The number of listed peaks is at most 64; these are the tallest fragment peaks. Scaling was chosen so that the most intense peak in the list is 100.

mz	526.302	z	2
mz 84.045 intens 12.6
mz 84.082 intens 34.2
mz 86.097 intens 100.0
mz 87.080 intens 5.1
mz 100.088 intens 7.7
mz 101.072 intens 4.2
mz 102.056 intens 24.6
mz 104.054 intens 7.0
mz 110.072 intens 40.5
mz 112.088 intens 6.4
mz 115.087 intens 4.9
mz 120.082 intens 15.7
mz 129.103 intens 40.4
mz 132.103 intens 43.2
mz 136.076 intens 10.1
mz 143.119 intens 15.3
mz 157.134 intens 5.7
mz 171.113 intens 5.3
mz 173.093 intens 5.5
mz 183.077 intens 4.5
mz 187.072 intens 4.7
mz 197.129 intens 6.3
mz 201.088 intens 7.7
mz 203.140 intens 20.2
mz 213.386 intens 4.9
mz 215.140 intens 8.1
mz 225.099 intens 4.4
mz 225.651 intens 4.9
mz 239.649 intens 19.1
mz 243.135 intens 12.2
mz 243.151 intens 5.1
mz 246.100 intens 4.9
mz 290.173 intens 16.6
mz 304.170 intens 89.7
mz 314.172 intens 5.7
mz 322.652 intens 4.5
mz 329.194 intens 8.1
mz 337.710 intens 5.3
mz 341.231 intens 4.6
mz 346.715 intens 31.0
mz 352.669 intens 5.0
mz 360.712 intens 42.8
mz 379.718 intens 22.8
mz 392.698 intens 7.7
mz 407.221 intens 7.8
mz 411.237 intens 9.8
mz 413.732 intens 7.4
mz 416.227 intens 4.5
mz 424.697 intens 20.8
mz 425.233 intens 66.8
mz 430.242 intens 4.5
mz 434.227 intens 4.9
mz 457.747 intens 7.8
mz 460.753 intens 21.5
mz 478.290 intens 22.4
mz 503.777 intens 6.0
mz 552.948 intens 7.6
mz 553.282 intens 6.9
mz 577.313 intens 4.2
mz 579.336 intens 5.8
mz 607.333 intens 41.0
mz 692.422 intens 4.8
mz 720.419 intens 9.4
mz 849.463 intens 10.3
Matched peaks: {"132.103": "y1+", "203.140": "y2+", "341.231": "b3+", "478.290": "b4+", "239.649": "b4++", "607.333": "b5+", "304.170": "b5++", "720.419": "b6+", "360.712": "b6++", "849.463": "b7+", "425.233": "b7++", "460.753": "b8++", "314.172": "y3-H2O+", "416.227": "b7-H2O++", "579.336": "a5+", "692.422": "a6+", "173.093": "int. EA-CO", "183.077": "int. EA-H2O", "201.088": "int. EA", "215.140": "int. EI-CO", "243.135": "int. EI", "84.045": "immonium E-H2O", "86.097": "immonium L/I", "102.056": "immonium E", "110.072": "immonium H", "112.088": "immonium R-NH3"}
First choice: RLAHEIEAL
Assignment confidence: very strong, 99%
Lower-ranked matches: none
Modifications: none | Elemental formula: C46H78N14O14 | Cleavages seen: 6 of 8 | Protein match: Nardilysin (NRDC, O43847)

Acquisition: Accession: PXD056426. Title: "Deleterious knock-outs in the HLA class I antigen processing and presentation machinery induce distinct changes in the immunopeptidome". The biological material was derived from Homo sapiens. Conditions of this sample: strain: HAP1; material: cultured cells; extract: HLA class I immunopeptides (W6/32 immunoprecipitation). Enzyme: none (no digestion step). Note that the data were acquired on Q Exactive HF with HCD fragmentation.